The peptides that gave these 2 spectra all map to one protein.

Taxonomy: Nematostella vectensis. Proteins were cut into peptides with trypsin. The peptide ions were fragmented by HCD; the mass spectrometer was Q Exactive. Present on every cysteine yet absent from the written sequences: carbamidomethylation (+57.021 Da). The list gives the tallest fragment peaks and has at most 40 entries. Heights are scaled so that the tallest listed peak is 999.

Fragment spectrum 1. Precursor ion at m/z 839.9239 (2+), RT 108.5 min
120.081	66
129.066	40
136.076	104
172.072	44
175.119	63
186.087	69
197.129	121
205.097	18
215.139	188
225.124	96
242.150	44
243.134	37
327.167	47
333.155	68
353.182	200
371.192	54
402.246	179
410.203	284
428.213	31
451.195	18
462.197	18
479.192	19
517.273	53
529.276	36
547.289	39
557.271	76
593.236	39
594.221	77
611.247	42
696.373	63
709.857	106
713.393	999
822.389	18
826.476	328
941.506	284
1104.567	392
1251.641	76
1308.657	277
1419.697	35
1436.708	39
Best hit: EIQGFYDIPVDNLR (prob. 99%)
Ions assigned:
y(6)	713.393
y(9)	1104.567
y(7)	826.476
b(4)-H2O	410.203
y(8)	941.506
y(11)	1308.657
b(3)-H2O	353.182
a(2)	215.139
y(3)	402.246
internal-PV	197.129
y(12)-H2O++	709.857
imm Y	136.076
b(2)-H2O	225.124
b(5)-H2O	557.271
y(10)	1251.641
internal-QG	186.087
internal-QGF	333.155
imm F	120.081
y(1)	175.119
y(6)-NH3	696.373
b(3)	371.192
y(4)	517.273
internal-IQ	242.150
y(12)	1436.708
b(2)	243.134
y(12)-NH3	1419.697
b(4)	428.213
internal-GF	205.097

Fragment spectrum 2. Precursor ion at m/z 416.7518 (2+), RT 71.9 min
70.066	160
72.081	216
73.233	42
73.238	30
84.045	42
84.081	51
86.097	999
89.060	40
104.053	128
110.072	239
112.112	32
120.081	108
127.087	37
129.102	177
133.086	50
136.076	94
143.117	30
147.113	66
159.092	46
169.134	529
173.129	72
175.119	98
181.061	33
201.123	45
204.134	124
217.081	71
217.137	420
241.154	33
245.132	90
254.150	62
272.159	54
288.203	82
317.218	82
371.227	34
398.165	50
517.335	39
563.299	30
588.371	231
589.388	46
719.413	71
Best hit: LMASLLGK (prob. 99%)
Ions assigned:
imm L/I	86.097
a(2)	217.137
y(6)	588.371
y(1)-H2O	129.102
imm M	104.053
y(2)	204.134
b(2)	245.132
y(3)	317.218
internal-SL-CO	173.129
y(7)	719.413
y(1)	147.113
internal-ASL-H2O	254.150
internal-ASL	272.159
imm K-NH3	84.081
internal-SL	201.123
y(5)	517.335
internal-SLLG	371.227

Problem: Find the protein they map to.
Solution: ribose-phosphate diphosphokinase (NEMVEDRAFT_v1g238966, A7RKP7).

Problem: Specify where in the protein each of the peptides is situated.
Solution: LMASLLGK (119-126), EIQGFYDIPVDNLR (141-154).

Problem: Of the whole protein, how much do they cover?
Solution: Coverage by residue: 22 of 365 (6%).